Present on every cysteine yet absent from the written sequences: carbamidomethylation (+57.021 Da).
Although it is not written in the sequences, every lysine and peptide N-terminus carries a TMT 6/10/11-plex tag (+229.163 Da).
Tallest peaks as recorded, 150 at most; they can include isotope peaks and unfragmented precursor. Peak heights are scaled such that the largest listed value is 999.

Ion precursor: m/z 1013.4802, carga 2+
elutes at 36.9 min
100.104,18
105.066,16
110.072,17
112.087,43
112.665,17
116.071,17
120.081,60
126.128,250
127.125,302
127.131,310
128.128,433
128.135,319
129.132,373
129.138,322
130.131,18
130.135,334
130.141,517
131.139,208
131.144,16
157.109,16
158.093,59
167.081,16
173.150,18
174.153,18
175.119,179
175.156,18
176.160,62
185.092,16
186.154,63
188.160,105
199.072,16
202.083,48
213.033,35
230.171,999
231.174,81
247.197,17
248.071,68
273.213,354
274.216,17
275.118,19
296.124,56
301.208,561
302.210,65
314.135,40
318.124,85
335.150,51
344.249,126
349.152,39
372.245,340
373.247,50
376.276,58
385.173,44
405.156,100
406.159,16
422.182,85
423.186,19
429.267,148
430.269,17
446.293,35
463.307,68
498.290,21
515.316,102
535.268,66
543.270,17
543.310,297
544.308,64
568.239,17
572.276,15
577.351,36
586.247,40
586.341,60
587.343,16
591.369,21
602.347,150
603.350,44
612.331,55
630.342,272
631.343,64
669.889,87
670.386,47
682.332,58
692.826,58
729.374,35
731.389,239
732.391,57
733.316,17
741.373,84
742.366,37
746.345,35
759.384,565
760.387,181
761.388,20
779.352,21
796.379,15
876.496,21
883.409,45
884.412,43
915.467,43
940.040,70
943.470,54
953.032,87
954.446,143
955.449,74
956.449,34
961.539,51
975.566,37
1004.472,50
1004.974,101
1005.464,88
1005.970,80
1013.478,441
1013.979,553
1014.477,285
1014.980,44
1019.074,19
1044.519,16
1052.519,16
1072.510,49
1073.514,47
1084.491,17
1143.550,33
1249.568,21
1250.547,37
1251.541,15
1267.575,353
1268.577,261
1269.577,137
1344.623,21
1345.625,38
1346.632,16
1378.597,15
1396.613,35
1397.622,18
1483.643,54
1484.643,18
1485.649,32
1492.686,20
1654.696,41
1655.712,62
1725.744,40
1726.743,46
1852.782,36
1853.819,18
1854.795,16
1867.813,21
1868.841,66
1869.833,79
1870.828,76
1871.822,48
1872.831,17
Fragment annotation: 112.09 (immonium R-NH3), 120.08 (immonium F), 126.13 (reporter), 127.13 (reporter), 127.13 (reporter), 128.13 (reporter), 128.14 (reporter), 129.13 (reporter), 129.14 (reporter), 130.13 (reporter), 130.14 (reporter), 130.14 (reporter), 131.14 (reporter), 131.14 (reporter), 157.11 (y1-H2O), 158.09 (y1-NH3), 167.08 (PS-H2O internal), 175.12 (y1), 185.09 (PS internal), 202.08 (NS internal), 230.17 (whole tag), 231.17 (whole tag isotope), 248.07 (SC internal), 273.21 (a1), 274.22 (a1 isotope), 296.12 (SEP-H2O internal), 301.21 (b1), 302.21 (b1 isotope), 314.14 (SEP internal), 318.12 (y2-NH3), 335.15 (y2), 344.25 (a2), 349.15 (SNF internal), 372.25 (b2), 373.25 (b2 isotope), 385.17 (PSEA internal), 405.16 (y3-NH3), 406.16 (y3-NH3 isotope), 422.18 (y3), 423.19 (y3 isotope), 429.27 (b3), 430.27 (b3 isotope), 515.32 (a4), 535.27 (y4), 543.31 (b4), 544.31 (b4 isotope), 586.25 (PSEASN internal), 602.35 (a5), 603.35 (a5 isotope), 612.33 (b5-H2O), 630.34 (b5), 631.34 (b5 isotope), 682.33 (y5), 731.39 (a6), 732.39 (a6 isotope), 733.32 (y13-H2O^2), 741.37 (b6-H2O), 759.38 (b6), 760.39 (b6 isotope), 761.39 (b6 2nd isotope), 779.35 (y6-NH3), 796.38 (y6), 883.41 (y7), 884.41 (y7 isotope), 943.47 (b8), 954.45 (y8), 955.45 (y8 isotope), 956.45 (y8 2nd isotope), 1004.47 (precursor-H2O^2), 1004.97 (precursor-NH3^2), 1013.48 (precursor^2), 1013.98 (precursor^2 isotope), 1014.48 (precursor^2 2nd isotope), 1014.98 (precursor^2 3rd isotope), 1044.52 (a9), 1072.51 (b9), 1073.51 (b9 isotope), 1143.55 (b10), 1249.57 (y11-H2O), 1250.55 (y11-NH3), 1251.54 (y11-NH3 isotope), 1267.58 (y11), 1268.58 (y11 isotope), 1269.58 (y11 2nd isotope), 1344.62 (b12), 1378.60 (y12-H2O), 1396.61 (y12), 1397.62 (y12 isotope), 1483.64 (y13), 1484.64 (y13 isotope), 1485.65 (y13 2nd isotope), 1725.74 (y16), 1726.74 (y16 isotope)
Peptide call: AAGNSEPSEASNFISCR
Match confidence: almost certain
Mods: only the fixed ones | Formula: C80[13C]4H133N24[15N]O31S | Calculated mass: 2024.9425 Da | Precursor mass error: +1.7 ppm | Bond coverage: 15 of 16 | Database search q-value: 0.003 | Protein: Titin (Ttn, A2ASS6) | Position in protein: 31109-31125 | Organism: Mus musculus | Specificity: one end was not made by the enzyme | Stretches of unproven order: P7-S8

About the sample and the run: Organism(s): Mus musculus. The sample: strain: C57BL/6 background; material: tibialis anterior muscle; health: mixed: healthy and Duchenne muscular dystrophy models; time: 16 weeks of age; multiplexed genotypes: wild type, mdx, mdx52 (3 mice each); fraction: IEF fraction 52. Digest: trypsin. Instrument = Q Exactive; fragmentation = HCD.